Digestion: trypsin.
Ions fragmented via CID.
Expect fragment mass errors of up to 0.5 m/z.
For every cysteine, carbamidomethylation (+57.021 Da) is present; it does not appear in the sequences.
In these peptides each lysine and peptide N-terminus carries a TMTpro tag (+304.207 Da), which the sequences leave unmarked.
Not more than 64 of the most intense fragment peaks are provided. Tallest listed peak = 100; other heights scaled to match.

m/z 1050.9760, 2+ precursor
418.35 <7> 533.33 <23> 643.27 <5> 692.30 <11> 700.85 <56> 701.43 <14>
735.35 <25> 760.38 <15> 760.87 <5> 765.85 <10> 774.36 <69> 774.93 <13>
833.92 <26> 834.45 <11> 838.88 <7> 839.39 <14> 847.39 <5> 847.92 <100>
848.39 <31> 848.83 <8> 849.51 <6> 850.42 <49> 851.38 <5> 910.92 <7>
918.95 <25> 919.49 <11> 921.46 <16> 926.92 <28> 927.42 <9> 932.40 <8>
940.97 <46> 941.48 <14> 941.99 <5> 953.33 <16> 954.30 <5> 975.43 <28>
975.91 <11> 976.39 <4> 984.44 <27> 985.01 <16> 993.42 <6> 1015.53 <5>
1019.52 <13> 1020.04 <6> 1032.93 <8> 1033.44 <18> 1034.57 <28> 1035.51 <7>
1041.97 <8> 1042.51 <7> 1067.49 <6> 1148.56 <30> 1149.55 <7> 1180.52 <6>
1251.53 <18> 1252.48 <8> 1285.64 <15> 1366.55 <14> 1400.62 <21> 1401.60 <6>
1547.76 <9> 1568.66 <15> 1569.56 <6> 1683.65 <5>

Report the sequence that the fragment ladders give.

The precursor at m/z 1050.9760 with charge 2+ has a neutral mass of 2099.937 Da.

y ladder from the C-terminus, baseline water + proton = 19.018:
y? 701.43: +682.41 = an unassigned stretch
y? 953.33: +251.90 = a mass that would fit D + H
y? 1067.49: +114.16 = N
y? 1180.52: +113.03 = L/I
y? 1251.53: +71.01 = A
y? 1366.55: +115.02 = D
y? 1568.66: +202.11 = a mass that would fit A + M, or D + S, or T + T
y? 1683.65: +114.99 = D
Remaining mass between the last y ion and MH+: 417.29 = L/I with the terminal +304.21

b ions, from the N-terminus, starting at a proton (1.007):
b1 418.35: +417.34 = L/I with the terminal +304.21
b2 533.33: +114.98 = D
b4 735.35: +202.02 = a mass that would fit A + M, or D + S, or T + T
b5 850.42: +115.07 = D
b6 921.46: +71.04 = A
b7 1034.57: +113.11 = L/I
b8 1148.56: +113.99 = N
b9 1285.64: +137.08 = H
b10 1400.62: +114.98 = D
b11 1547.76: +147.14 = F
(MH+ - H2O) less the final b ion: 535.17 = an unassigned stretch

These singly charged ions give only part of the sequence: LD{202.02}DALNHDF{535.17}. L stands for leucine or isoleucine, which have the same mass.

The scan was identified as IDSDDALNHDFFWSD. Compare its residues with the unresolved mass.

SD accounts for the 202.02 gap (calc. 202.059).
FWSD accounts for the 535.17 gap (calc. 535.207).
Calculated mass 2099.940 Da; observed 2099.937 Da.

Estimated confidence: firm
Identified fragments:
418.35,b1
533.33,b2
643.27,b9^2
700.85,b10^2
701.43,y5
735.35,b4
774.36,b11^2
847.92,b12^2
850.42,b5
851.38,b5 isotope
921.46,b6
940.97,b13^2
953.33,y7
954.30,y7 isotope
984.44,b14^2
1034.57,b7
1035.51,b7 isotope
1041.97,precursor-18^2
1067.49,y8
1148.56,b8
1149.55,b8 isotope
1180.52,y9
1251.53,y10
1252.48,y10 isotope
1285.64,b9
1366.55,y11
1400.62,b10
1401.60,b10 isotope
1547.76,b11
1568.66,y13
1569.56,y13 isotope
1683.65,y14